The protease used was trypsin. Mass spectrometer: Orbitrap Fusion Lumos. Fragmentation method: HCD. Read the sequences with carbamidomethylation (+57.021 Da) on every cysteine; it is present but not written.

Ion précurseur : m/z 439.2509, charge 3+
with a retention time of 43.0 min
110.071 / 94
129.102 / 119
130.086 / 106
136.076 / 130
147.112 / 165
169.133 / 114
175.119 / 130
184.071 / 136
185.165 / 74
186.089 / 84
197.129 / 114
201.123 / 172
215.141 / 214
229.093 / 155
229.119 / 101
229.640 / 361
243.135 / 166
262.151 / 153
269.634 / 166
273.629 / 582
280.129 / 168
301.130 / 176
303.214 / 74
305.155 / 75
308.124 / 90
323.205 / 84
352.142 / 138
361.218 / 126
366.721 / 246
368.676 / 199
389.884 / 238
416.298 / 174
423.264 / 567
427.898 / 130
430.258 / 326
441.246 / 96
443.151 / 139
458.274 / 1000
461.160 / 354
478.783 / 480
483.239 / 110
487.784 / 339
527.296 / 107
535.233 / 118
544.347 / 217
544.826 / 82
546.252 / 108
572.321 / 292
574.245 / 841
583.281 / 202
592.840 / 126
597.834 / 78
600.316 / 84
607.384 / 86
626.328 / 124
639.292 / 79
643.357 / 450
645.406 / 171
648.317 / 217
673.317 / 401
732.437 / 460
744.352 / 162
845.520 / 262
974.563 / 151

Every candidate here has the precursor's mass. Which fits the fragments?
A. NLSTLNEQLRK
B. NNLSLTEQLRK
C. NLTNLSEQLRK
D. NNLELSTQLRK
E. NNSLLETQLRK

Pick D, NNLELSTQLRK. b and y ion matches: 4 for A, 7 for B, 4 for C, 12 for D and 7 for E.

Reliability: 99%
Peak assignments: 147.112 = y1, 303.214 = y2, 416.298 = y3, 645.406 = y5, 323.205 = y5++, 732.437 = y6, 366.721 = y6++, 845.520 = y7, 423.264 = y7++, 974.563 = y8, 487.784 = y8++, 229.093 = b2, 129.102 = y1-H2O, 130.086 = y1-NH3, 478.783 = y8-H2O++, 592.840 = y10-NH3++
Looks chimeric with: HYCIVANPVSR, charge 3, m/z 439.23; its peaks: 175.119 = y1, 262.151 = y2, 301.130 = b2, 361.218 = y3, 458.274 = y4, 461.160 = b3, 574.245 = b4, 673.317 = b5, 744.352 = b6